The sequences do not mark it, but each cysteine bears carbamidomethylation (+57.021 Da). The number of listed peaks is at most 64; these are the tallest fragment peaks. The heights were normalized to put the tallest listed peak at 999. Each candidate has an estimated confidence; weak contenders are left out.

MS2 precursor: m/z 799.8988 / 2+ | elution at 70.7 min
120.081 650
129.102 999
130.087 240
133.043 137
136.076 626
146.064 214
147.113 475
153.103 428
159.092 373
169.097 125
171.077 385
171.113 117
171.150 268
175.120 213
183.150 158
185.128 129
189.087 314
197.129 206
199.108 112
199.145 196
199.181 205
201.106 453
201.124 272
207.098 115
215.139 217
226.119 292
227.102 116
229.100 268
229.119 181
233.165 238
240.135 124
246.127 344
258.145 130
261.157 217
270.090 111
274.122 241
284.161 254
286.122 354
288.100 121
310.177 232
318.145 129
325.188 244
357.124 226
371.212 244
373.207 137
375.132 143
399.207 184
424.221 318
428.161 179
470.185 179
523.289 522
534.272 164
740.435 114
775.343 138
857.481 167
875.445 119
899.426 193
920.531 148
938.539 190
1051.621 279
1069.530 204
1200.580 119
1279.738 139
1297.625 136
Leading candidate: STLPMGISAW(+31.99)VNYK
How sure: fairly high, 85%
Elemental formula: C72H111N17O22S; Monoisotopic mass: 1597.7810 Da; Error: +1.3 ppm; Share of listed intensity explained: 40%; Bonds covered: 9 of 13; From protein: Major outer sheath protein (TDE_0405, F7IWF6); Position in protein: 438-451; Observed mass: 1597.783 Da
Explained peaks:
| m/z | ion |
|---|---|
| 129.102 | y1-H2O |
| 130.087 | y1-NH3 |
| 136.076 | imm(Y) |
| 147.113 | y1 |
| 159.092 | imm(W) |
| 171.077 | b2-H2O |
| 189.087 | b2 |
| 240.135 | internal GIS-H2O |
| 258.145 | internal GIS |
| 284.161 | b3-H2O |
| 286.122 | internal PMG |
| 310.177 | y2 |
| 399.207 | internal LPMG |
| 424.221 | y3 |
| 523.289 | y4 |
| 899.426 | y7 |
| 1069.530 | y9 |
| 1200.580 | y10 |
| 1297.625 | y11 |

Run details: Biological source: Treponema denticola ATCC 35405. Recorded for this sample: strain: ATCC 35405. For digestion, trypsin was used. Fragmentation was carried out by HCD, with Q Exactive as the instrument.